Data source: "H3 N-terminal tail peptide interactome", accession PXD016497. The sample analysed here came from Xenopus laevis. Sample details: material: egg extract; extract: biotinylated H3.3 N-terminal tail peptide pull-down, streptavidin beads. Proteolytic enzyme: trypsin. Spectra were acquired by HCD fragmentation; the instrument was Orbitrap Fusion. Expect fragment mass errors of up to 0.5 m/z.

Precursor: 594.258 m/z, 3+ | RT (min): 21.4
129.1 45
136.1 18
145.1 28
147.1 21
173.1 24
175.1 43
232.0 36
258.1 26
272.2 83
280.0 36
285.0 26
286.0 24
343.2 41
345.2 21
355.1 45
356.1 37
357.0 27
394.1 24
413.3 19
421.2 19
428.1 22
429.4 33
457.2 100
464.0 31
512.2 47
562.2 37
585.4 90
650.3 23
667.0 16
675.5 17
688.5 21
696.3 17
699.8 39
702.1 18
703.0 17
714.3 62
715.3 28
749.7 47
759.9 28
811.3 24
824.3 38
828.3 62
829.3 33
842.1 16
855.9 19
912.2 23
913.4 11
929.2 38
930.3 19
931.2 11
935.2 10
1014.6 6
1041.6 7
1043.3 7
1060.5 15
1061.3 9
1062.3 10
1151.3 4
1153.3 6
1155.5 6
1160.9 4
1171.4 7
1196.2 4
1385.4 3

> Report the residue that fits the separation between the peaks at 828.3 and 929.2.
Observed difference: 100.9. Matching residue: threonine (T). Residue mass: 101.0.

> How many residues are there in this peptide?
Number of residues: 16.

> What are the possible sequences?
1. SGSMTEQMTNEQNAPR (confidence 0.99)

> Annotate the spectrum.
175.1,y1 +R
272.2,y2 +P
343.2,y3 +A
457.2,y4 +N
585.4,y5 +Q
714.3,y6 +E
828.3,y7 +N
929.2,y8 +T
1060.5,y9 +M
145.1,b2 +SG
232.0,b3 +S
464.0,b5 +MT
1196.2,b11
696.3,y6-H2O
811.3,y7-NH3
1043.3,y9-NH3
1171.4,y10-NH3
650.3,y11-H2O^2
715.3,y6+i
829.3,y7+i
930.3,y8+i
1061.3,y9+i

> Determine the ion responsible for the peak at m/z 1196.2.
The peak at m/z 1196.2 is assigned to b11, which represents the first 11 residues (SGSMTEQMTNE), charge 1+.

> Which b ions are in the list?
b2, b3, b5 and b11.

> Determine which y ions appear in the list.
y1, y2, y3, y4, y5, y6, y7, y8 and y9.